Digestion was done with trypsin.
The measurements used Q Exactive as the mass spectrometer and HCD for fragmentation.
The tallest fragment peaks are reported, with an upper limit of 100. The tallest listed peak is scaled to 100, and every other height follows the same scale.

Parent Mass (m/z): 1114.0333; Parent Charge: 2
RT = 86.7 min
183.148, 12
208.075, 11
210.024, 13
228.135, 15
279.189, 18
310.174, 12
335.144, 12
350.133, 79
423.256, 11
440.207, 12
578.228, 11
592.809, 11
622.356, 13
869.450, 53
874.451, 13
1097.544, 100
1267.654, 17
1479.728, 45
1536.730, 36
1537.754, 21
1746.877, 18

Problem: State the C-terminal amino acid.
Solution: Residue: lysine (K).

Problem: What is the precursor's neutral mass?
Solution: 2226.052 Da = 2 × (m/z − 1.00728).

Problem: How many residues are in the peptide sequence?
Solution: Number of residues: 19.

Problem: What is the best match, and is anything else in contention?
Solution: SFDMPLGPDGLPMPYWLYK
Conf.: 0.99

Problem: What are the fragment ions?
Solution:
m/z 310.174: y2
m/z 350.133: b3
m/z 423.256: y3
m/z 578.228: b5
m/z 869.450: y6
m/z 1097.544: y8
m/z 1267.654: y10
m/z 1479.728: y12
m/z 1536.730: y13
m/z 1746.877: y15